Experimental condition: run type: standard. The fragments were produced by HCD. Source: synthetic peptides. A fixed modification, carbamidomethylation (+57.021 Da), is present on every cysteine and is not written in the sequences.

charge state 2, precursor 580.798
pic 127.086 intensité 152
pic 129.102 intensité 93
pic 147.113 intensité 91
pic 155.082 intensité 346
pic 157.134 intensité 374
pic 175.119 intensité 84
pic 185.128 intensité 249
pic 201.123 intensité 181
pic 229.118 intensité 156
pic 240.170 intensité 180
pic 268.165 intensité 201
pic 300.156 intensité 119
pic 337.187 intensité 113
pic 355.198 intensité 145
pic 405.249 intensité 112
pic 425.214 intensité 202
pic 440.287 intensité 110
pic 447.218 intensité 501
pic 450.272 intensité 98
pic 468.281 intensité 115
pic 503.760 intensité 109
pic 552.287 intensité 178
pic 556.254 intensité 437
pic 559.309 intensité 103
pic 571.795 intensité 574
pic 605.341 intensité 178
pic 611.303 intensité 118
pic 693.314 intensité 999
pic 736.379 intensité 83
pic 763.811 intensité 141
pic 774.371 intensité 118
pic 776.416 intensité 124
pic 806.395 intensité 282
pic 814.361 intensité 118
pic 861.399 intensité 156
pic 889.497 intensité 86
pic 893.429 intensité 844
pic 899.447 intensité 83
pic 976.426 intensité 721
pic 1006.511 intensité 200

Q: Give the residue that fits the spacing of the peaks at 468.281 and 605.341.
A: Spacing 137.060 -> histidine (H), residue mass 137.059.

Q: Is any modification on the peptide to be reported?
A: None to report.

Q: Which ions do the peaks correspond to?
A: 175.119 (y1); 425.214 (y3); 556.254 (y4); 693.314 (y5); 806.395 (y6); 893.429 (y7); 447.218 (y7++); 1006.511 (y8); 503.760 (y8++); 552.287 (y9++); 155.082 (b2); 268.165 (b3); 355.198 (b4); 468.281 (b5); 605.341 (b6); 736.379 (b7); 899.447 (b8); 337.187 (b4-H2O); 450.272 (b5-H2O); 127.086 (a2); 240.170 (a3); 440.287 (a5); 571.795 (precursor-H2O++); 201.123 (internal-IS)

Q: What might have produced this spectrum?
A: GPISLHMYSR
Confidence in the match: high